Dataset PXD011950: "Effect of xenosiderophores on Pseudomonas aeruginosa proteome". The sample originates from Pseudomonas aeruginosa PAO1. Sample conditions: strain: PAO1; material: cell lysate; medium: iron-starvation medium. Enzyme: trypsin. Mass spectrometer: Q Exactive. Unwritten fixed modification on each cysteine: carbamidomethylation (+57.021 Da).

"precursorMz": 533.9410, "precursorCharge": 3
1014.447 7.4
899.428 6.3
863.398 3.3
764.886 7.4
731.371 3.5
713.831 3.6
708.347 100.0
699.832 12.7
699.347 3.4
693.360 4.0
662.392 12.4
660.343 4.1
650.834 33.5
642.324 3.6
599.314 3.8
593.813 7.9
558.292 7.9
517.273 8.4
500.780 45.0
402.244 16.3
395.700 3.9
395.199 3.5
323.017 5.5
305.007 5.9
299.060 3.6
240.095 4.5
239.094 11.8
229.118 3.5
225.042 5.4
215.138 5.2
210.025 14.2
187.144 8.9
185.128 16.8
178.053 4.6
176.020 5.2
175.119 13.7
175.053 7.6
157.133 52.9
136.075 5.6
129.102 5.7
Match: ALDNADIRVDDLNR [firm, 99%]
Monoisotopic mass: 1598.8012 Da | Mass error: -0.0 ppm | Bond coverage: 10 of 13 | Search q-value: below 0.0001 | From protein: Outer membrane protein assembly factor BamC (PA1011, Q9I4W2)
Peak annotations: y1 = 175.119; y3 = 402.244; y4 = 517.273; y6 = 731.371; y8^2+ = 500.780; y9^2+ = 558.292; y10^2+ = 593.813; y11^2+ = 650.834; y12^2+ = 708.347; y13^2+ = 764.886; b2 = 185.128; y11-NH3^2+ = 642.324; y12-H2O^2+ = 699.347; y12-NH3^2+ = 699.832; a2 = 157.133; int LD = 229.118